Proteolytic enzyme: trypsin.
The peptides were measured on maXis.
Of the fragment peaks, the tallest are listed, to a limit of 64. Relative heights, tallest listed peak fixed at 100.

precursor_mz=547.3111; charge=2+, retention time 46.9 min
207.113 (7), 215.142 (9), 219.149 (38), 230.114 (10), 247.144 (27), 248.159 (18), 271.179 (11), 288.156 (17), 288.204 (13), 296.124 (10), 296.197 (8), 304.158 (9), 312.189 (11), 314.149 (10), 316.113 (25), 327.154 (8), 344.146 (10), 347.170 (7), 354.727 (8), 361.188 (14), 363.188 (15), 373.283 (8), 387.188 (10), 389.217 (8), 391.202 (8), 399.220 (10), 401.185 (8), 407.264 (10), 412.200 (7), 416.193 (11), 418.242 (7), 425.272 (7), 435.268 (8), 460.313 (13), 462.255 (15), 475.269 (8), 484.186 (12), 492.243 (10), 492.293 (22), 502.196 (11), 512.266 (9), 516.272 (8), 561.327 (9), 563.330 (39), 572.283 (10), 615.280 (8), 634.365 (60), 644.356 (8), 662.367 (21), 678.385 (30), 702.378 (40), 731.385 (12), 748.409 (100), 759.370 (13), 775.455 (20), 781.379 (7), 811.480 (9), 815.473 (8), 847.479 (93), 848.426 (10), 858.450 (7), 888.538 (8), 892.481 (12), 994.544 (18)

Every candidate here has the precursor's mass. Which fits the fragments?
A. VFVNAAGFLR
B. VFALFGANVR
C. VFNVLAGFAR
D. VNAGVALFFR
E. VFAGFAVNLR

Option A: VFVNAAGFLR.

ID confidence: 0.99
Ion assignments: 288.20 = y(2) | 435.27 = y(3) | 492.29 = y(4) | 563.33 = y(5) | 634.37 = y(6) | 748.41 = y(7) | 847.48 = y(8) | 994.54 = y(9) | 247.14 = b(2) | 271.18 = y(2)-NH3 | 418.24 = y(3)-NH3 | 475.27 = y(4)-NH3 | 731.39 = y(7)-NH3 | 219.15 = a(2) | 314.15 = int. NAAG | 347.17 = int. AAGF | 361.19 = int. FVN | 389.22 = int. AGFL